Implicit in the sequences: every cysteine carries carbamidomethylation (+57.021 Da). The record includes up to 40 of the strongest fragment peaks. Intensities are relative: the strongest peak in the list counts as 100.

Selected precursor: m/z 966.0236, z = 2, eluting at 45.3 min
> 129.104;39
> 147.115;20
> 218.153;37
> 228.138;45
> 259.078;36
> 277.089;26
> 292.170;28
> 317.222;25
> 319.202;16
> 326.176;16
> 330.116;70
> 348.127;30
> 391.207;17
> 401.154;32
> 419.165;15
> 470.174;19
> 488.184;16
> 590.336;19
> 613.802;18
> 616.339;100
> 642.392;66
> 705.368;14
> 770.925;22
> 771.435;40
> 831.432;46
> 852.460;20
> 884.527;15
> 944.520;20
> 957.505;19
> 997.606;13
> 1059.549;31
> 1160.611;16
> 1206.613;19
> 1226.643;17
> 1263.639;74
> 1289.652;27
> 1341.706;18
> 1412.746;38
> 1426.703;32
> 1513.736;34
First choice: LNYKADNDLIEPEVVAK
Chance of being right: 99%
Chemical formula: C86H139N21O29
Theoretical neutral mass: 1930.0048 Da
Intensity explained: 44%
Backbone bonds with an ion: 12 of 16
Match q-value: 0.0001
Source protein: Osmoprotectant ABC transporter substrate-binding protein (RAK27_17100, A0AAW9JYI0)
Residues: 277-293
Neutral mass: 1930.033 Da
Residues the ladder does not order: L1-N2, N7-D8, P12-V14
Identified fragments: y1-H2O at 129.10; y1 at 147.12; y2 at 218.15; b2 at 228.14; y3 at 317.22; int PEV at 326.18; b3 at 391.21; b5 at 590.34; y6 at 642.39; b6 at 705.37; y14++ at 770.93; y7 at 771.44; y15++ at 852.46; y8 at 884.53; parent-NH3++ at 957.51; y9 at 997.61; b10 at 1160.61; b11 at 1289.65; y12 at 1341.71; y13 at 1412.75
Another precursor seems to contribute: EM(ox)AASYGFDISQPAETAK, 2+, precursor 966.45. Ions: b2 at 277.09; y3 at 319.20; b3 at 348.13; b4 at 419.17; y6 at 616.34; y8 at 831.43; y9 at 944.52; y10 at 1059.55; y11 at 1206.61; y12 at 1263.64; y13 at 1426.70; y14 at 1513.74

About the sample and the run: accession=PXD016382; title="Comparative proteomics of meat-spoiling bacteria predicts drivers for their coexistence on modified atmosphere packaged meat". Experimental condition: material: bacterial cells; medium: meat simulation medium; time: exponential growth phase. Proteins were cut into peptides with trypsin. Instrument and fragmentation method: Q Exactive HF-X, HCD.